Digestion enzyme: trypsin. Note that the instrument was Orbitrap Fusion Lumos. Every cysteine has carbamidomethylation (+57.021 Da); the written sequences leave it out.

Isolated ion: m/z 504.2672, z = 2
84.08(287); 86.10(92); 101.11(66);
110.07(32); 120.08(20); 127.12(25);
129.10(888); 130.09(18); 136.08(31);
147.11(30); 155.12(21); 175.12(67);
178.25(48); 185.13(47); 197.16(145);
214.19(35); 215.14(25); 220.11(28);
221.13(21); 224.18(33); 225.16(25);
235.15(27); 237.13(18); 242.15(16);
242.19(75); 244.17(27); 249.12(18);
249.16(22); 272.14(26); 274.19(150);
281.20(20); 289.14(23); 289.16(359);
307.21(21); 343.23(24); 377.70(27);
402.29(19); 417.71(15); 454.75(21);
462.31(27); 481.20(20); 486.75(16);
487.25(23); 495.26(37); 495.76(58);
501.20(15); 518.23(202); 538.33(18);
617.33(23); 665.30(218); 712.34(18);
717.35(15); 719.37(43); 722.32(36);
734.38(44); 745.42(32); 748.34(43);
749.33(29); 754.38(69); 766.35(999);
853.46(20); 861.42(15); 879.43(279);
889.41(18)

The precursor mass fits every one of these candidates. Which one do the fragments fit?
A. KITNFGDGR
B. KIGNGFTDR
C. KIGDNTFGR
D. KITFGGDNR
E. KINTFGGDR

Answer D: KITFGGDNR. Per candidate, the matched b and y ions number 6 for A, 4 for B, 4 for C, 9 for D and 4 for E.

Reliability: 99%
Peak assignments: {"y7": 766.35, "y2": 289.16, "Imm-K-NH3": 84.08, "y8": 879.43, "y6": 665.30, "y5": 518.23, "Imm-L/I": 86.10, "b2": 242.19, "y1": 175.12, "a1": 101.11, "p-NH3^2": 495.76, "b7": 719.37, "y7-H2O": 748.34, "p-H2O^2": 495.26, "a2": 214.19, "b2-H2O": 224.18, "y7-NH3": 749.33, "y2-NH3": 272.14, "internal-IT": 215.14, "b2-NH3": 225.16, "b3": 343.23, "internal-TF-CO": 221.13, "Imm-F": 120.08, "internal-TF": 249.12, "y8-H2O": 861.42, "y5-NH3": 501.20}